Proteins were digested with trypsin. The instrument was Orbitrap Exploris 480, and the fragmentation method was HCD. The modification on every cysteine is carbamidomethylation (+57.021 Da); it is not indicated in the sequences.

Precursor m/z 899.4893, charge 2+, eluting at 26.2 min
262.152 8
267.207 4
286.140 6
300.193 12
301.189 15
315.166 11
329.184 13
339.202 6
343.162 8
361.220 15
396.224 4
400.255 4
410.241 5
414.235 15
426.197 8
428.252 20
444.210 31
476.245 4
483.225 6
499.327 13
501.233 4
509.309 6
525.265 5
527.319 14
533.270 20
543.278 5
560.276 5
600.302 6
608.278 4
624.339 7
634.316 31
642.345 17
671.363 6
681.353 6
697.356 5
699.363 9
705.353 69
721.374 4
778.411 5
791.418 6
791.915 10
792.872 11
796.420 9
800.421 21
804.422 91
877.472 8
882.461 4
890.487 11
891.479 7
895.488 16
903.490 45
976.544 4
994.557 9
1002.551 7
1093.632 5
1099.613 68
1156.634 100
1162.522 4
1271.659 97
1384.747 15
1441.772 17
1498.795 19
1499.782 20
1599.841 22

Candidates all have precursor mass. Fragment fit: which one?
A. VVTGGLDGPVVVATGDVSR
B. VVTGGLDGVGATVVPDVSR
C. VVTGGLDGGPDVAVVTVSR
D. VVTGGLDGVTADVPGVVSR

Answer: A
Matched b and y fragment ions: 26 for A, 17 for B, 16 for C and 16 for D.

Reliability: near certain, 99%
Peak identities:
y2: 262.152
internal GLD: 286.140
b3: 300.193
internal VTGG: 315.166
internal TGGL: 329.184
b4-H2O: 339.202
internal GGLD: 343.162
y3: 361.220
b5-H2O: 396.224
b5: 414.235
y4: 476.245
a6: 499.327
b6-H2O: 509.309
b6: 527.319
y5: 533.270
b7-H2O: 624.339
y6: 634.316
b7: 642.345
b8-H2O: 681.353
b8: 699.363
y7: 705.353
b9-H2O: 778.411
y17-H2O²⁺: 791.418
y17-NH3²⁺: 791.915
b9: 796.420
y17²⁺: 800.421
y8: 804.422
b10-H2O: 877.472
parent-H2O²⁺: 890.487
b10: 895.488
y9: 903.490
b11-H2O: 976.544
b11: 994.557
y10: 1002.551
b12: 1093.632
y11: 1099.613
y12: 1156.634
y13: 1271.659
y14: 1384.747
y15: 1441.772
y16: 1498.795
y17: 1599.841